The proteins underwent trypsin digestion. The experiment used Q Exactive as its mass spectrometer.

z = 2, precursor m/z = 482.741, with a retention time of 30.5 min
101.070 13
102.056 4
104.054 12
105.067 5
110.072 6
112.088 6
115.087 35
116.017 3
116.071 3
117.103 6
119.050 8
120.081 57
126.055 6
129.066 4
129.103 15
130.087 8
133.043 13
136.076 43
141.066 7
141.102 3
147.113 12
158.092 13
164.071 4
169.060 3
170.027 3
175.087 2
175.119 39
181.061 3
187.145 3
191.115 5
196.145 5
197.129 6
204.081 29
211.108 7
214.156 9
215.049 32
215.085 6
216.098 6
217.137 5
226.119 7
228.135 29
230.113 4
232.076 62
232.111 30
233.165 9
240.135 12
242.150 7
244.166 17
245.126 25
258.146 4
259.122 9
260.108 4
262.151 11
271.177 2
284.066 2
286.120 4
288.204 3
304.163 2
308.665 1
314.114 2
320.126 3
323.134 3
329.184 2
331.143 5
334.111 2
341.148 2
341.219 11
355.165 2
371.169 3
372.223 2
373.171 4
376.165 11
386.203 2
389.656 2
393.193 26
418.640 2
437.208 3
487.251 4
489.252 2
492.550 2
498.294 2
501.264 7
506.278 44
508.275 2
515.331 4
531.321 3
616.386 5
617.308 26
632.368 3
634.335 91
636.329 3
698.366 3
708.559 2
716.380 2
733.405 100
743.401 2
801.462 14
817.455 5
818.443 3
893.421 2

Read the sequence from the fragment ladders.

Since the precursor at m/z 482.741 has charge 2+, its neutral mass is 963.467 Da.

The y ions, taken from the C-terminus, build up from water plus a proton (19.018):
y1 175.119: +156.101 = R
y2 262.151: +87.032 = S
y3 393.193: +131.042 = M
y4 506.278: +113.085 = L/I
y5 634.335: +128.057 = Q
y6 733.405: +99.070 = V
Step from the final y ion to the whole peptide (MH+): 231.07 = possibly A + C(+57.02)

b ladder, starting at 1.007 for a proton, read from the N-terminus:
b2 232.076: +231.069 = possibly A + C(+57.02)
b3 331.143: +99.067 = V

Together the steps give {231.069}VQLMSR, with each open stretch written as its mass. L stands for leucine or isoleucine, which have the same mass.

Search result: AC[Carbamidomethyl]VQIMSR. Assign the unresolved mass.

AC[Carbamidomethyl] accounts for the 231.069 gap (calc. 231.068).
Calculated mass 963.463 Da; observed 963.467 Da.

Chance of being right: 0.99
Labelled peaks:
101.070  immonium Q
104.054  immonium M
112.088  immonium R-NH3
133.043  immonium C(cam)
158.092  y1-NH3
175.119  y1
204.081  a2
214.156  QI-CO internal
228.135  VQ internal
232.076  b2
232.111  C[Carbamidomethyl]V-CO internal
242.150  QI internal
245.126  y2-NH3
260.108  C[Carbamidomethyl]V internal
262.151  y2
308.665  y5-H2O^2
331.143  b3
341.219  VQI internal
376.165  y3-NH3
393.193  y3
489.252  y4-NH3
506.278  y4
617.308  y5-NH3
634.335  y5
716.380  y6-NH3
733.405  y6